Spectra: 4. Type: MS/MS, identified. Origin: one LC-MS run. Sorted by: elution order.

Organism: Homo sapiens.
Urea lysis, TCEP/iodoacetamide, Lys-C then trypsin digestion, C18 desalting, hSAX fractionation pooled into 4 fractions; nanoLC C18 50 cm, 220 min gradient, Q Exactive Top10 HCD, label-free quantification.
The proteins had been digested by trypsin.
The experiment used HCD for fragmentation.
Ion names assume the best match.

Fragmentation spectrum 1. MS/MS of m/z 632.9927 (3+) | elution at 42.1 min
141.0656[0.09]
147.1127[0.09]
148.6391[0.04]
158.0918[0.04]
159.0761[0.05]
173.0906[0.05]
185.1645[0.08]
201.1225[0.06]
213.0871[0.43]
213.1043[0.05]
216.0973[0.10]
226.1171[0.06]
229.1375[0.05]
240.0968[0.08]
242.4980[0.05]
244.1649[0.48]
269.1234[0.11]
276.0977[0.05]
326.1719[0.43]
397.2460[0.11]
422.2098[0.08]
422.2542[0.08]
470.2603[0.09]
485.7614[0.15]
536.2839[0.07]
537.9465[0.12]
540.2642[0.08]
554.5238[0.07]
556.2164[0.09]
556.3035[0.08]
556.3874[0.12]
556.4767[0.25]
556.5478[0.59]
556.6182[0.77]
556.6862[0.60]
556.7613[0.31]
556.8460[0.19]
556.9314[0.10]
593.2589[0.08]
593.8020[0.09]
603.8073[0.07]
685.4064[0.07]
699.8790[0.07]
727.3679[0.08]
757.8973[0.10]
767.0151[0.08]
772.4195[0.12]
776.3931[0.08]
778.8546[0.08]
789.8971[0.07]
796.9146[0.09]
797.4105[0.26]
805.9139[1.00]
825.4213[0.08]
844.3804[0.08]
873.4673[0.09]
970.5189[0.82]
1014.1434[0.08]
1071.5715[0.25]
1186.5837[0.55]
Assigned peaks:
147.1127 → y(1)
244.1649 → y(2)
470.2603 → y(4)
772.4195 → y(7)
873.4673 → y(8)
970.5189 → y(9)
485.7614 → y(9)^2
1071.5715 → y(10)
536.2839 → y(10)^2
1186.5837 → y(11)
593.8020 → y(11)^2
699.8790 → y(13)^2
805.9139 → y(15)^2
159.0761 → b(2)
796.9146 → y(15)-H2O^2
797.4105 → y(15)-NH3^2
141.0656 → b(2)-H2O
269.1234 → b(3)-H2O
213.0871 → int PD
216.0973 → int SQ
226.1171 → int QP
326.1719 → int PDL
540.2642 → int PDLVD
Possible sequences:
#1 ASQPDLVDTPTSSKPQ[+0.9840]PK (prob. 0.99)
Precursor mass error: +4.5 ppm | Intensity explained: 52% | Cleavages seen: 11 of 17 | Precursor neutral mass: 1895.956 Da | Order not fixed by the main ion series: A1-S2, P4-D5, L6-V7, S12-K14, P15-Q16

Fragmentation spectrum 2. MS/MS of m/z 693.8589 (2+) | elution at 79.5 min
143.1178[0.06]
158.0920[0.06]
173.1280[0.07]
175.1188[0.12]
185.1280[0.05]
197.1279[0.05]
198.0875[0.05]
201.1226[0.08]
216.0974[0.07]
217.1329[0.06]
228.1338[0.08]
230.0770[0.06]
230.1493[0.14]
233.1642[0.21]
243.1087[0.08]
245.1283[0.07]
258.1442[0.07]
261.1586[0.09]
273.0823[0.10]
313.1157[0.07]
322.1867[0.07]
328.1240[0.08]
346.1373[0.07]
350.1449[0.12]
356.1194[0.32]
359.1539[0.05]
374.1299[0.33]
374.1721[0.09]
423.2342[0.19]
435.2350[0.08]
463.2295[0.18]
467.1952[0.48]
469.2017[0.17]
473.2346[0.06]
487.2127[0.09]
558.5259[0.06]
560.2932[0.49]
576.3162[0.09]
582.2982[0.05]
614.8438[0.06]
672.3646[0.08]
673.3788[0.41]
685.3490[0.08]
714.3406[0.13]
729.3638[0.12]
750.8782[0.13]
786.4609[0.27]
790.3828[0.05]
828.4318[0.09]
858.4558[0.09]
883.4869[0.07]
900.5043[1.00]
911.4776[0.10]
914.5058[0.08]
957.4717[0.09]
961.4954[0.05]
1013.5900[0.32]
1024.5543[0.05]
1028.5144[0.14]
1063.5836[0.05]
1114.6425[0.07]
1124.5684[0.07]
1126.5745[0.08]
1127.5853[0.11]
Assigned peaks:
175.1188 → y(1)
322.1867 → y(2)
423.2342 → y(3)
560.2932 → y(4)
673.3788 → y(5)
786.4609 → y(6)
900.5043 → y(7)
1013.5900 → y(8)
1114.6425 → y(9)
614.8438 → y(10)^2
273.0823 → b(2)
374.1299 → b(3)
487.2127 → b(4)
714.3406 → b(6)
158.0920 → y(1)-NH3
356.1194 → b(3)-H2O
469.2017 → b(4)-H2O
346.1373 → a(3)
685.3490 → p-NH3^2
198.0875 → int NT-H2O
216.0974 → int NT
228.1338 → int IN
Possible sequences:
#1 [+43.0058]-DNTINLIHTFR (prob. 0.99)
Precursor mass error: -1.4 ppm | Intensity explained: 53% | Cleavages seen: 10 of 10 | Precursor neutral mass: 1385.703 Da | Order not fixed by the main ion series: none

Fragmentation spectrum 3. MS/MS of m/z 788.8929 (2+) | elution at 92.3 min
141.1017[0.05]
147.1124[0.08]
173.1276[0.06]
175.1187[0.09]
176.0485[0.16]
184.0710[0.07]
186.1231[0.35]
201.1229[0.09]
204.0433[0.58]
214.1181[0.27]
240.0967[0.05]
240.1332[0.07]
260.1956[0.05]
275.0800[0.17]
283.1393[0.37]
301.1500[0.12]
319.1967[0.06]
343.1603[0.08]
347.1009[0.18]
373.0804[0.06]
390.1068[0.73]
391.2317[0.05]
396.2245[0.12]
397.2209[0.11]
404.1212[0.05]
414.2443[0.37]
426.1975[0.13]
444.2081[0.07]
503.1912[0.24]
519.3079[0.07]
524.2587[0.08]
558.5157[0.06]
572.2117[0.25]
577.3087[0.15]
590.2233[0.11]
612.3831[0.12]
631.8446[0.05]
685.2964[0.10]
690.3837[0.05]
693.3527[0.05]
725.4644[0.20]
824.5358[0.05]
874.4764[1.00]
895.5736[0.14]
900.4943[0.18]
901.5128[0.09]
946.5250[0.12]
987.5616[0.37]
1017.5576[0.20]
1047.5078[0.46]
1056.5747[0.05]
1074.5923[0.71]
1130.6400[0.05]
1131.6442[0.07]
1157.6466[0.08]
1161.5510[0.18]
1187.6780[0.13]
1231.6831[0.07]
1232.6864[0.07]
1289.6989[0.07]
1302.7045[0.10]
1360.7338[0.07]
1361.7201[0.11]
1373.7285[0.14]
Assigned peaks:
175.1187 → y(1)
414.2443 → y(4)
577.3087 → y(5)
874.4764 → y(8)
987.5616 → y(9)
1074.5923 → y(10)
1187.6780 → y(11)
1302.7045 → y(12)
1373.7285 → y(13)
204.0433 → b(1)
275.0800 → b(2)
390.1068 → b(3)
503.1912 → b(4)
590.2233 → b(5)
397.2209 → y(4)-NH3
1056.5747 → y(10)-H2O
572.2117 → b(5)-H2O
685.2964 → b(6)-H2O
176.0485 → a(1)
173.1276 → int LS-CO
201.1229 → int LS
240.1332 → int PAA
Possible sequences:
#1 [+43.0058]-C[+57.0215]ADLSLSPIYPAAR (prob. 0.99)
Precursor mass error: -0.2 ppm | Intensity explained: 54% | Cleavages seen: 9 of 13 | Precursor neutral mass: 1575.771 Da | Order not fixed by the main ion series: S7-I9, P11-A13

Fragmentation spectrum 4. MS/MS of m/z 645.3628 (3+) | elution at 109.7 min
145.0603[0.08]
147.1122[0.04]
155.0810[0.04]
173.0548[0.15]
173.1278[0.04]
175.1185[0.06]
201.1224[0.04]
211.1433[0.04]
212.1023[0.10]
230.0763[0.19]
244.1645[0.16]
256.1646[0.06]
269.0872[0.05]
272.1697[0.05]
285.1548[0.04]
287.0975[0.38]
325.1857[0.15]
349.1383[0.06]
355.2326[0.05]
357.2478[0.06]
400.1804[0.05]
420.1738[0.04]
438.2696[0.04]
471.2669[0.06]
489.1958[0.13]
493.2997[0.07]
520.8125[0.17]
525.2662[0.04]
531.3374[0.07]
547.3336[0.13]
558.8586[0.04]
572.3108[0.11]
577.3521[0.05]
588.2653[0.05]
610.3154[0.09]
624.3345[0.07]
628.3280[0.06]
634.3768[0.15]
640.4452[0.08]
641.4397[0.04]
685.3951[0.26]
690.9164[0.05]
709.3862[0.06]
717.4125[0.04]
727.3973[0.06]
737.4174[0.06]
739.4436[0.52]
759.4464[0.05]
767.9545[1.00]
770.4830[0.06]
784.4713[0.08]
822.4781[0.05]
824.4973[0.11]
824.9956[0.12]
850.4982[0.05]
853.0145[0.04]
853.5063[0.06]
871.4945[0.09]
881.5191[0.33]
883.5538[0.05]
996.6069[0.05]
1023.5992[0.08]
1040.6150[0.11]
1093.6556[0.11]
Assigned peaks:
175.1185 → y(1)
531.3374 → y(4)
1040.6150 → y(9)
520.8125 → y(9)^2
577.3521 → y(10)^2
634.3768 → y(11)^2
690.9164 → y(12)^2
739.4436 → y(13)^2
767.9545 → y(14)^2
824.4973 → y(15)^2
853.0145 → y(16)^2
881.5191 → y(17)^2
173.0548 → b(1)
230.0763 → b(2)
287.0975 → b(3)
400.1804 → b(4)
1023.5992 → y(9)-NH3
759.4464 → y(14)-NH3^2
269.0872 → b(3)-H2O
145.0603 → a(1)
155.0810 → int GP
173.1278 → int VT-CO
201.1224 → int VT
211.1433 → int PL
285.1548 → int GGLG
325.1857 → int PLN
438.2696 → int PLNI
824.9956 → y(15)^2 isotope
Possible sequences:
#1 [+43.0058]-EGGLGPLNIPLLADVTRR (prob. 0.99)
Precursor mass error: -4.1 ppm | Intensity explained: 61% | Cleavages seen: 11 of 17 | Precursor neutral mass: 1933.067 Da | Order not fixed by the main ion series: P10-D14, V15-R17